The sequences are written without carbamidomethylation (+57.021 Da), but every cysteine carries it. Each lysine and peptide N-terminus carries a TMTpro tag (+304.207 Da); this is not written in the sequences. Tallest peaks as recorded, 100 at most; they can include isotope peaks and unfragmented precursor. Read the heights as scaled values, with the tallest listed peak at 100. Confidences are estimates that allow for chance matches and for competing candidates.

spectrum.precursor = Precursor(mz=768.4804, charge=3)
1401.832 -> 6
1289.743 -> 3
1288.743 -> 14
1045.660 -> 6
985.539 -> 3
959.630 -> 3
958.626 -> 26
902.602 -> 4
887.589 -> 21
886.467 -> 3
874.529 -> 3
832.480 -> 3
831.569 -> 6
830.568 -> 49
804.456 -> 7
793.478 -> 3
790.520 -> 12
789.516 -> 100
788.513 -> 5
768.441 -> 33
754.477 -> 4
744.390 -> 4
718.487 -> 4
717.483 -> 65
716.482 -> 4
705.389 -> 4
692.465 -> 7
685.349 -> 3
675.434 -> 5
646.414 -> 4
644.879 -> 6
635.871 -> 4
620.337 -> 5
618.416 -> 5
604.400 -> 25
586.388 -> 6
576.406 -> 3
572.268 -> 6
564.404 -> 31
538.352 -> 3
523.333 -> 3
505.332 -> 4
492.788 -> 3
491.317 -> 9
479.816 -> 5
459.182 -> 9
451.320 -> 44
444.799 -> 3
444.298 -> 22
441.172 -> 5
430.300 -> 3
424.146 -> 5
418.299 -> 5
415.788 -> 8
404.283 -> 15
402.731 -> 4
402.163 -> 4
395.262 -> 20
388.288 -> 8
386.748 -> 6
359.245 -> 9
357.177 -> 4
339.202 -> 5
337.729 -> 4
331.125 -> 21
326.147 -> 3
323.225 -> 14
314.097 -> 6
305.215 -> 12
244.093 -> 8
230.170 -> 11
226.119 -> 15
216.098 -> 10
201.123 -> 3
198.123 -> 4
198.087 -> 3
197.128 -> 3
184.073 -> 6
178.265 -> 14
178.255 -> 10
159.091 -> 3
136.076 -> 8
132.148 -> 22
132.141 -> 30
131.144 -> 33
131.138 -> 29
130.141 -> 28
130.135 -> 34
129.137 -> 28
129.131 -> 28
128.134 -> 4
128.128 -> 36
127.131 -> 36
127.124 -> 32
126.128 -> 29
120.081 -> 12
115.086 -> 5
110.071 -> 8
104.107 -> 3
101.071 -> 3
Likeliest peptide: VSILIGASQDLIPQLK
Confidence: 0.99
Molecular formula: C93[13C]14H185N21[15N]4O29 | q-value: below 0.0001 | From protein: Catechol O-methyltransferase (Comt, O88587) | Order not shown by the fragments: Q9-D10
Peak assignments:
| m/z | ion |
|---|---|
| 789.516 | y4 |
| 717.483 | b4 |
| 830.568 | b5 |
| 451.320 | y1 |
| 127.131 | reporter ion |
| 128.128 | reporter ion |
| 130.135 | reporter ion |
| 131.144 | reporter ion |
| 127.124 | reporter ion |
| 564.404 | y2 |
| 132.141 | reporter ion |
| 131.138 | reporter ion |
| 126.128 | reporter ion |
| 129.131 | reporter ion |
| 130.141 | reporter ion |
| 129.137 | reporter ion |
| 958.626 | b7 |
| 604.400 | b3 |
| 132.148 | reporter ion |
| 331.125 | SQD internal |
| 887.589 | b6 |
| 395.262 | y4²⁺ |
| 226.119 | PQ internal |
| 404.283 | b1 |
| 1288.743 | b10 |
| 790.520 | y4 isotope |
| 305.215 | cleaved tag |
| 216.098 | SQ internal |
| 491.317 | b2 |
| 244.093 | QD internal |
| 692.465 | y3 |
| 1045.660 | b8 |
| 831.569 | b5 isotope |
| 386.748 | y4-NH3²⁺ |
| 586.388 | b3-H2O |
| 1401.832 | b11 |
| 675.434 | y3-NH3 |
| 339.202 | IPQ internal |
| 718.487 | b4 isotope |
| 357.177 | QDL internal |
| 402.163 | ASQD internal |
| 128.134 | reporter ion |
| 902.602 | y5 |
| 198.123 | PQ-CO internal |
| 576.406 | a3 |
| 101.071 | Imm-Q |
| 959.630 | b7 isotope |
| 1289.743 | b10 isotope |
| 201.123 | SI internal |
| 198.087 | SQ-H2O internal |

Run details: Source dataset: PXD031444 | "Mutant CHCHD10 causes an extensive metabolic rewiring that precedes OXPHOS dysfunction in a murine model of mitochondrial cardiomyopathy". The sample was prepared from Mus musculus. The sample: material: heart. Proteins were cut into peptides with trypsin. Run on Orbitrap Fusion Lumos, fragmented with HCD.